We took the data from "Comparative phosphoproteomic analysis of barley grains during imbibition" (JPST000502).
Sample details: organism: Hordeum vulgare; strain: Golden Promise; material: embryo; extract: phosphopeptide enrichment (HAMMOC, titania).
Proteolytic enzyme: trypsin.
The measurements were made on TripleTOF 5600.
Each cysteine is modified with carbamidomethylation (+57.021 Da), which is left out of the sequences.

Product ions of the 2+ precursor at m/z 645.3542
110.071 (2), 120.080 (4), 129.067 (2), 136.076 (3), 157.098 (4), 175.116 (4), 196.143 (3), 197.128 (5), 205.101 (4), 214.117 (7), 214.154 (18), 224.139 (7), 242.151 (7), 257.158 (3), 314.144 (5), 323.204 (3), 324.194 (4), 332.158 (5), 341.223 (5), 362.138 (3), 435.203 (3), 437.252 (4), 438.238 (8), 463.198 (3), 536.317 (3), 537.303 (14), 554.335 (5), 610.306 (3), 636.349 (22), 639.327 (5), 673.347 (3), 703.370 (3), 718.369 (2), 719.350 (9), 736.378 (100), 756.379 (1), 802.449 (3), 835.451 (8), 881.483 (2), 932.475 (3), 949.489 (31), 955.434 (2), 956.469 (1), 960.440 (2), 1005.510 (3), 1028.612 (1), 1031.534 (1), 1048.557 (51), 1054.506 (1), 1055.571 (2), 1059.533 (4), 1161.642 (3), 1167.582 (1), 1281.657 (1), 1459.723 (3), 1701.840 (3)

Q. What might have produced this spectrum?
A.
- QIVNVPSFMVR (very high)

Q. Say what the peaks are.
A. 120.080 (F immonium), 175.116 (y1), 197.128 (int VP), 214.117 (int VN), 214.154 (a2), 224.139 (b2-H2O), 242.151 (b2), 257.158 (y2-NH3), 323.204 (b3-H2O), 324.194 (b3-NH3), 332.158 (int PSF), 341.223 (b3), 437.252 (b4-H2O), 438.238 (b4-NH3), 463.198 (int PSFM), 536.317 (b5-H2O), 537.303 (b5-NH3), 554.335 (b5), 636.349 (precursor-H2O²⁺), 639.327 (y5), 718.369 (y6-H2O), 719.350 (y6-NH3), 736.378 (y6), 835.451 (y7), 932.475 (y8-NH3), 949.489 (y8), 1031.534 (y9-NH3), 1048.557 (y9), 1161.642 (y10)

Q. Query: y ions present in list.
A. y1, y5, y6, y7, y8, y9 and y10.

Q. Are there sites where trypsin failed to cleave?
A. None present.